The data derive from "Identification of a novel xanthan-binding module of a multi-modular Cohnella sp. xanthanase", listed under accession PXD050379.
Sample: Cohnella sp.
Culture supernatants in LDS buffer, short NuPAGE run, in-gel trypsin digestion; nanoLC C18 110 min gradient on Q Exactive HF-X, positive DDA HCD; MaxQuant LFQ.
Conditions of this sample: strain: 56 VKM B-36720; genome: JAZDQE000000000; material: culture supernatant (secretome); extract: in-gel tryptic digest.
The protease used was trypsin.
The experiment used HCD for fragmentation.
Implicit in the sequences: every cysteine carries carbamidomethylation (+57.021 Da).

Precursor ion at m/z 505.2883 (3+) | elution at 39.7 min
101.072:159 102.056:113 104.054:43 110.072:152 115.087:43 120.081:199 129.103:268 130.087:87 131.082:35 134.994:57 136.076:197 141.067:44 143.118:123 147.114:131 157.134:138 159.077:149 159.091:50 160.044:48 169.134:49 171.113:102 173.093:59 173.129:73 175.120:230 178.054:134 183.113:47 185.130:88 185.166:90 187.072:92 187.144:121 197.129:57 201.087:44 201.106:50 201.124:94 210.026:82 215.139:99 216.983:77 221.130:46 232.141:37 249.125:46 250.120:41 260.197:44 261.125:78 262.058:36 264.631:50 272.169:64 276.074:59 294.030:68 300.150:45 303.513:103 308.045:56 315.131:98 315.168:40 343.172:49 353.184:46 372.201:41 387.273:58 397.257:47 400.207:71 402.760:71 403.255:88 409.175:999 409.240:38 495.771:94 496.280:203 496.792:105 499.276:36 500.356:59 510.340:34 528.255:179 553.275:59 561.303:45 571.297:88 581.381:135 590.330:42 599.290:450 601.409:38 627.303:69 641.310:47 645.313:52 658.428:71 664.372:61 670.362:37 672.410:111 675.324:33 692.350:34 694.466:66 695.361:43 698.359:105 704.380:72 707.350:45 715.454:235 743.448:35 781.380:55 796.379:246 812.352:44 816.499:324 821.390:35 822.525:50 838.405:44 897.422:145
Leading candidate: RADGQAVTGGTILVR
How sure: 0.99
Mods: none; Chemical formula: C63H112N22O21; Theoretical neutral mass: 1512.8372 Da; Intensity explained: 24%; Bond coverage: 10 of 14; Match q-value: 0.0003; From protein: Large ribosomal subunit protein bL27 (rpmA, A0ABT6TE52); Location: 33-47; Order taken from the database: R1-D3, G4-Q5, L13-V14
Labelled peaks:
m/z 101.072: immonium Q
m/z 175.120: y1
m/z 264.631: b5^2
m/z 300.150: b6^2
m/z 315.168: internal VTGG
m/z 343.172: b3
m/z 387.273: y3
m/z 400.207: b8^2
m/z 499.276: parent-H2O^3
m/z 500.356: y4
m/z 528.255: b5
m/z 571.297: a6
m/z 599.290: b6
m/z 601.409: y5
m/z 658.428: y6
m/z 670.362: b14^2
m/z 698.359: b7
m/z 715.454: y7
m/z 816.499: y8
m/z 838.405: b9-H2O